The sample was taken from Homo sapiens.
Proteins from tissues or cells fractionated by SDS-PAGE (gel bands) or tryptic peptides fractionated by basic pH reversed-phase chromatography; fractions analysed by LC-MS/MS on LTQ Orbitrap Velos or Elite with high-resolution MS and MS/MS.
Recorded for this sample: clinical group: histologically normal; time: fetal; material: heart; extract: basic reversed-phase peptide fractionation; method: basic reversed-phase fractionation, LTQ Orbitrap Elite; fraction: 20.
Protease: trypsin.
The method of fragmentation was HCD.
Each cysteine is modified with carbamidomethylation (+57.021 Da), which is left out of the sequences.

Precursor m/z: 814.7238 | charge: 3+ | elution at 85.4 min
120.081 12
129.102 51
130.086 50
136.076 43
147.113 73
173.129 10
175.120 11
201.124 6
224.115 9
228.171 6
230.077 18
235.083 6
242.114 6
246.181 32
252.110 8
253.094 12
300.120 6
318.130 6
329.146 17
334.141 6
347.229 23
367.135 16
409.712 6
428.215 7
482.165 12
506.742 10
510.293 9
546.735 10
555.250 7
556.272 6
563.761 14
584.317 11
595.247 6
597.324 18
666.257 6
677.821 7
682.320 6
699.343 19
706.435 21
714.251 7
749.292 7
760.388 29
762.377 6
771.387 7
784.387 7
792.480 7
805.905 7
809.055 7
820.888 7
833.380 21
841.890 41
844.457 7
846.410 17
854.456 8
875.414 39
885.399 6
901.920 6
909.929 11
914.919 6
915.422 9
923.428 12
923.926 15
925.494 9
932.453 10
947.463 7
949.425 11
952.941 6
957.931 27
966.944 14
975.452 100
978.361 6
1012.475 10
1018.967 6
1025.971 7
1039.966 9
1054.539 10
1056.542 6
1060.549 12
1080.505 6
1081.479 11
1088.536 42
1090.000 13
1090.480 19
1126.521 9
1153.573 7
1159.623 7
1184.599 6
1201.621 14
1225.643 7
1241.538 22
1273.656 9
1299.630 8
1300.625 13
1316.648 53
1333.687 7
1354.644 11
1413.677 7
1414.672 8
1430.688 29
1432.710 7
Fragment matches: 120.081 imm(F); 129.102 y1-H2O; 130.086 y1-NH3; 136.076 imm(Y); 147.113 y1; 173.129 internal TV-CO; 201.124 internal TV; 224.115 internal NH-CO; 228.171 y2-H2O; 230.077 b2; 246.181 y2; 252.110 internal NH; 253.094 internal HD; 329.146 b3; 347.229 y3; 367.135 internal DNH; 428.215 b4; 482.165 internal DNHD; 506.742 y8²⁺; 510.293 y4; 555.250 y9-NH3²⁺; 563.761 y9²⁺; 584.317 b5; 597.324 y5; 677.821 y11²⁺; 682.320 b6-NH3; 699.343 b6; 760.388 y6; 784.387 b13²⁺; 809.055 parent-NH3³⁺; 833.380 b14-NH3²⁺; 841.890 b14²⁺; 846.410 b7; 875.414 y7; 914.919 b15-NH3²⁺; 915.422 b15-NH3²⁺+i; 923.428 b15²⁺; 923.926 b15²⁺+i; 947.463 a8; 957.931 b16-H2O²⁺; 966.944 b16²⁺; 975.452 b8; 1012.475 y8; 1039.966 b17-NH3²⁺; 1060.549 a9; 1088.536 b9; 1090.000 b18-H2O²⁺; 1090.480 b18-NH3²⁺; 1126.521 y9; 1184.599 b10-NH3; 1201.621 b10; 1241.538 y10; 1299.630 b11-NH3; 1316.648 b11; 1413.677 b12-NH3; 1414.672 b12-NH3+i; 1430.688 b12
Rank 1: (carb)-GEVVRDFEIIDNHDYSYTVK
Estimated confidence: very high
Elemental formula: C108H160N28O37
Intensity explained: 77%
Backbone bonds with an ion: 18 of 19
Source protein: Filamin-C (FLNC, Q14315)
Taxon: Homo sapiens
Order taken from the database: G1-E2